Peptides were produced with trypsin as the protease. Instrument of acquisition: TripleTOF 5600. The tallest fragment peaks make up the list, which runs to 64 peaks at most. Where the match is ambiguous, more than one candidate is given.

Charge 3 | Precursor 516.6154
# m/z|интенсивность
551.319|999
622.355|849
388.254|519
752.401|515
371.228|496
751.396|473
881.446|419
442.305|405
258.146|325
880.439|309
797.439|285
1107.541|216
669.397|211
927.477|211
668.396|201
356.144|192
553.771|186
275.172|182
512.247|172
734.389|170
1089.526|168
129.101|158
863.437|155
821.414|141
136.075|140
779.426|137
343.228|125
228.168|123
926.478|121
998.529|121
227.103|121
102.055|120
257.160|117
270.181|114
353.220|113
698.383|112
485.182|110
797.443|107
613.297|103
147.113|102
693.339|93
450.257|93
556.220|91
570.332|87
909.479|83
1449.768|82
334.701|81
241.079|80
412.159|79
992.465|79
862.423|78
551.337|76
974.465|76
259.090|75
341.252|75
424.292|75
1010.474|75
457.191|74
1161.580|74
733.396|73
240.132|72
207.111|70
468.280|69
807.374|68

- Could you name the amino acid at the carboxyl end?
  Lysine [K].

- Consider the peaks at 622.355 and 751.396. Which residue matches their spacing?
  Spacing 129.041 -> glutamate (E), residue mass 129.043.

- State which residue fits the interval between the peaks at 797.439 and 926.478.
  Observed difference: 129.039. Matching residue: glutamate (E). Residue mass: 129.043.

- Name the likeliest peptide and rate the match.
  VKLTPEEEAYLQK
Confidence: 99%

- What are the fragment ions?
  y1 147.11
y2 275.17
y3 388.25
y4 551.32
y5 622.36
y6 751.40
y7 880.44
y9++ 553.77
b2 228.17
b3 341.25
b4 442.31
b5++ 270.18
b6 668.40
b6++ 334.70
b7 797.44
b8 926.48
y1-H2O 129.10
y2-H2O 257.16
y2-NH3 258.15
y3-NH3 371.23
y7-H2O 862.42
b4-H2O 424.29
b7-H2O 779.43
int PE 227.10
int EE-H2O 241.08
int EE 259.09
int PEE 356.14
int TPEE 457.19
int PEEEA 556.22
immonium E 102.06
immonium Y 136.08

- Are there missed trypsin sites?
  Missed after K2; count 1.

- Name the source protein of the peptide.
  L-lactate dehydrogenase (LDHAL6B, A0A0K0KW08), residues 355 to 367.

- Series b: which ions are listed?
  b2, b3, b4, b5, b6, b7 and b8.

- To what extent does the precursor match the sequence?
  Expected m/z 516.6154; deviation +0.1 ppm.